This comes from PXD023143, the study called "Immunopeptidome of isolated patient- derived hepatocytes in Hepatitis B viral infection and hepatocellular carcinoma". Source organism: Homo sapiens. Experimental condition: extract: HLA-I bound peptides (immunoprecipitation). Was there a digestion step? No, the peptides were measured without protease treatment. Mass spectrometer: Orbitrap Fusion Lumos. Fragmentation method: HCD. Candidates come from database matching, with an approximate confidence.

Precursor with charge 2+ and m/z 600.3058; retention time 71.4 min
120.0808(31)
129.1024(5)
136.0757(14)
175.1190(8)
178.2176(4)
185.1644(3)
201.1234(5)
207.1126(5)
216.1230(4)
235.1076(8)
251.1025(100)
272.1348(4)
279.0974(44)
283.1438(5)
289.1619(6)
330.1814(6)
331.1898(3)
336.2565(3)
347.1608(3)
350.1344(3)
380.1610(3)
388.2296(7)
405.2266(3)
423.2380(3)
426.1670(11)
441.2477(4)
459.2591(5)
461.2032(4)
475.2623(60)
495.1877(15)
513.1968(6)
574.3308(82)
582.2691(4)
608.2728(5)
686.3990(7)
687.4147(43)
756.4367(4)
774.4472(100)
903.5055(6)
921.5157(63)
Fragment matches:
- 120.0808: F immonium
- 136.0757: Y immonium
- 175.1190: y1
- 201.1234: SL internal
- 207.1126: FS-CO internal
- 235.1076: FS internal
- 251.1025: a2
- 272.1348: y2-NH3
- 279.0974: b2
- 289.1619: y2
- 388.2296: y3
- 426.1670: b3
- 475.2623: y4
- 495.1877: b4-H2O
- 513.1968: b4
- 574.3308: y5
- 608.2728: b5-H2O
- 687.4147: y6
- 756.4367: y7-H2O
- 774.4472: y7
- 903.5055: y8-H2O
- 921.5157: y8
Best hit: DYFSLVSVNR
Confidence: 99%
Calculated monoisotopic mass: 1198.5982 Da
Mass error: -1.0 ppm
Share of listed intensity explained: 90%
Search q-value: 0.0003
Source protein: Cadherin-related family member 5 (CDHR5, Q9HBB8)
Protein positions: 173-182
Species: Homo sapiens
Measured neutral mass: 1198.597 Da
Stretches of unproven order: D1-Y2